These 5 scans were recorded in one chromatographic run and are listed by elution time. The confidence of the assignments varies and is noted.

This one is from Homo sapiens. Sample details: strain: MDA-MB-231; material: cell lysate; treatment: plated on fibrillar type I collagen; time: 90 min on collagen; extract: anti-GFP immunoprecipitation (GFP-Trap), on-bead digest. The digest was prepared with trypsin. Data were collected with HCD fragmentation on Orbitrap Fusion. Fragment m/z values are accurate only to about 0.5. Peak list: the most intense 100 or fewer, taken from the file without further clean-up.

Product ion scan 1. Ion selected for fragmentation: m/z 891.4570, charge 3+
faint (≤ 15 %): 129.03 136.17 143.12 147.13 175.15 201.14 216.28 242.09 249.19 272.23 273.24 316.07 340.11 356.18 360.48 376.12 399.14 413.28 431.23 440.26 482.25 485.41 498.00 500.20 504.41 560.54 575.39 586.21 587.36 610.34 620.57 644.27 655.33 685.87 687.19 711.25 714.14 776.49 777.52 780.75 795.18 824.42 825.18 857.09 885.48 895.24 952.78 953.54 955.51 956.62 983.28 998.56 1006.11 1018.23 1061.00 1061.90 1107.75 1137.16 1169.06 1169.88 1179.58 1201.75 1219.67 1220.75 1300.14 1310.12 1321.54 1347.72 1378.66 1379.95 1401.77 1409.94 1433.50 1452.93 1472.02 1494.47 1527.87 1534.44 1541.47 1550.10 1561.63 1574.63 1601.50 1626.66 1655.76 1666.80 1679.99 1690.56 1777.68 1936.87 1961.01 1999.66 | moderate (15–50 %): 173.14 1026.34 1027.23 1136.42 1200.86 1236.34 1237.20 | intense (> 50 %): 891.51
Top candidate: SLAEGYFDAAGRLTPEFSQRLTNK at M+1 (firm, 98%)
Species: Homo sapiens
Measured neutral mass: 2671.349 Da (M+1 peak)
Peak assignments: 129.03: y1-H2O; 136.17: imm. Y; 147.13: y1; 173.14: a2; 201.14: b2; 272.23: b3; 316.07: y5²⁺; 440.26: b5-H2O; 610.34: y10²⁺; 824.42: y14²⁺ or y22³⁺; 885.48: p-H2O³⁺; 895.24: y16²⁺; 952.78: y17²⁺; 1026.34: y18²⁺; 1107.75: y19²⁺; 1136.42: y20²⁺; 1200.86: y21²⁺; 1219.67: y10; 1220.75: y10 13C; 1236.34: y22²⁺; 1452.93: b14

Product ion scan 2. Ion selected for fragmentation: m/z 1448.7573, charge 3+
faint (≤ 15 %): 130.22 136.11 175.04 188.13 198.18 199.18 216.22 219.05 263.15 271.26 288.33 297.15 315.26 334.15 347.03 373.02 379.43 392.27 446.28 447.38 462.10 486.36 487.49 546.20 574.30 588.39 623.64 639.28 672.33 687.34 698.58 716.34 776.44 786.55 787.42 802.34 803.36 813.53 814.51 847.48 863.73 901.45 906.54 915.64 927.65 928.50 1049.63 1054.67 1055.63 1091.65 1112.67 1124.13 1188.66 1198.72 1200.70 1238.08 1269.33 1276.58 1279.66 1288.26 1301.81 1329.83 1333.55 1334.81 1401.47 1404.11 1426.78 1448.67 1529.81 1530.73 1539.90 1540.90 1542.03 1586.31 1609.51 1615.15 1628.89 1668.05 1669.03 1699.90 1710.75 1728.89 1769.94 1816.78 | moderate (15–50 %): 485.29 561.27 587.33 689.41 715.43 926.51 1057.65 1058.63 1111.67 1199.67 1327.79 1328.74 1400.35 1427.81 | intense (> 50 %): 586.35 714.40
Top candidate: no reliable match
Measured neutral mass: 4343.250 Da

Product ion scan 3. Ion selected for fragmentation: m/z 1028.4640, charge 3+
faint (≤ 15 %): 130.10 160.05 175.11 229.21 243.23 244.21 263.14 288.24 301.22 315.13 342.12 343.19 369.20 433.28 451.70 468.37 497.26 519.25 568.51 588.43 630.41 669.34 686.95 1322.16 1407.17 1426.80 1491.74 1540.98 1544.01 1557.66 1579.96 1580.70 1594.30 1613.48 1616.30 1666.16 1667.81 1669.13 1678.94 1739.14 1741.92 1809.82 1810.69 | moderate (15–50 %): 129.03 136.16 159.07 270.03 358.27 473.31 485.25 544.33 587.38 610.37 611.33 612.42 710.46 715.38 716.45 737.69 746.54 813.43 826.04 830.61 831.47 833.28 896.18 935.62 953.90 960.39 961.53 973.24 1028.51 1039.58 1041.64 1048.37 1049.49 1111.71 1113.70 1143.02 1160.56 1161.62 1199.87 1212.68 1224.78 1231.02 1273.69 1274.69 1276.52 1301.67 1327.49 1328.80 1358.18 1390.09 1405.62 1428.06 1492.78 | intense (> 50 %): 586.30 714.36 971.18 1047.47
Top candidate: SDFYRYDIDTNTWMLLSEDTAADGGPK at M+2 (good, 95%)
Species: Homo sapiens
Measured neutral mass: 3082.370 Da (M+2 peak)
Peak assignments: 129.03: y1-H2O; 136.16: imm. Y; 159.07: imm. W; 175.11: a2; 244.21: y2; 301.22: y3; 358.27: y4; 473.31: y5; 485.25: a4; 544.33: y6; 669.34: b5; 746.54: b12²⁺; 813.43: y9-H2O; 830.61: b13-H2O²⁺; 953.90: y18²⁺; 960.39: y10; 961.53: b15²⁺; 1047.47: y11; 1048.37: y11 13C; 1160.56: y12; 1273.69: y13; 1274.69: y13 13C; 1276.52: b10; 1491.74: b12

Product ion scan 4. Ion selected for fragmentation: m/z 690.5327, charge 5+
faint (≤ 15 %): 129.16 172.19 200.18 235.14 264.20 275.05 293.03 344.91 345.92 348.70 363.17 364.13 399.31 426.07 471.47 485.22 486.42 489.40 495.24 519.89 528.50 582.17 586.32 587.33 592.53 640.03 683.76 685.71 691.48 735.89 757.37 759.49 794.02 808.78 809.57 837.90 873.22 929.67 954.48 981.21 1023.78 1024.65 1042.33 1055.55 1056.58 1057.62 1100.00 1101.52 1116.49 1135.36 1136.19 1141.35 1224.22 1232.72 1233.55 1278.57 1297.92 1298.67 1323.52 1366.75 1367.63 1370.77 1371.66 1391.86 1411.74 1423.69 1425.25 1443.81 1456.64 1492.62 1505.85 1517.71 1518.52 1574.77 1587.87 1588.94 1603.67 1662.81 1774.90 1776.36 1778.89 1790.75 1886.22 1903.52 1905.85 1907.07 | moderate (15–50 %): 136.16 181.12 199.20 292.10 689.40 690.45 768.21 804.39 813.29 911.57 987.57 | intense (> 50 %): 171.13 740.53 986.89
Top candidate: VVYQPEHMSFEELLKVFWENHDPTQGMR at M+2 (firm, 98%)
Species: Homo sapiens
Measured neutral mass: 3447.627 Da (M+2 peak)
Peak assignments: 136.16: imm. Y; 171.13: a2; 181.12: b2-H2O; 199.20: b2; 471.47: y8²⁺; 528.50: y9²⁺; 592.53: y5; 759.49: y12²⁺; 804.39: y7; 808.78: y13²⁺; 873.22: y14²⁺; 911.57: y22³⁺; 929.67: y15²⁺; 954.48: y23³⁺; 986.89: y24³⁺; 1297.92: y21²⁺

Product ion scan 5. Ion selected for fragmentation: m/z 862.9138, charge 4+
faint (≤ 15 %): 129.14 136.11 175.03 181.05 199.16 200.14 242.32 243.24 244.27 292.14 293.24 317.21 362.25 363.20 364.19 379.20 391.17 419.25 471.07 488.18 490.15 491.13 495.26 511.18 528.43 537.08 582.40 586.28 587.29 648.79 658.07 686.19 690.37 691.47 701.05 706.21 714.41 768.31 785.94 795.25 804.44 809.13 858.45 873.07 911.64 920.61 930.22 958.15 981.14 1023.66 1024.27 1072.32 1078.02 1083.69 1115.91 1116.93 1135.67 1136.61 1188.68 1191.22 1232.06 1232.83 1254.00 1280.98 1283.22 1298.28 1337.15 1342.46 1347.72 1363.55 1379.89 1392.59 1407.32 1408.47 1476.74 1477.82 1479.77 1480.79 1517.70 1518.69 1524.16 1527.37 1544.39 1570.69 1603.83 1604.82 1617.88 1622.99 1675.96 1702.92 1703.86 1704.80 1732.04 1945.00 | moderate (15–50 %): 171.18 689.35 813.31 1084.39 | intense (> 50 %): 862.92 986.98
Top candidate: VVYQPEHMSFEELLKVFWENHDPTQGMR at M+2 (fair, 80%) or VVYQPEHMSFEELLKVFWEN[+0.9840]HDPTQGMR at M+1 (speculative, 20%)
The extra dalton could be deamidation or an isotope peak.
Species: Homo sapiens
Measured neutral mass: 3447.626 Da (M+2 peak)
Peak assignments (top candidate): 136.11: imm. Y; 171.18: a2; 181.05: b2-H2O; 199.16: b2; 362.25: b3; 490.15: b4; 528.43: y9²⁺; 582.40: y14³⁺; 689.35: y6; 690.37: y6 13C; 804.44: y7; 809.13: y13²⁺; 873.07: y14²⁺; 1083.69: y26³⁺; 1232.06: y20²⁺; 1254.00: b20²⁺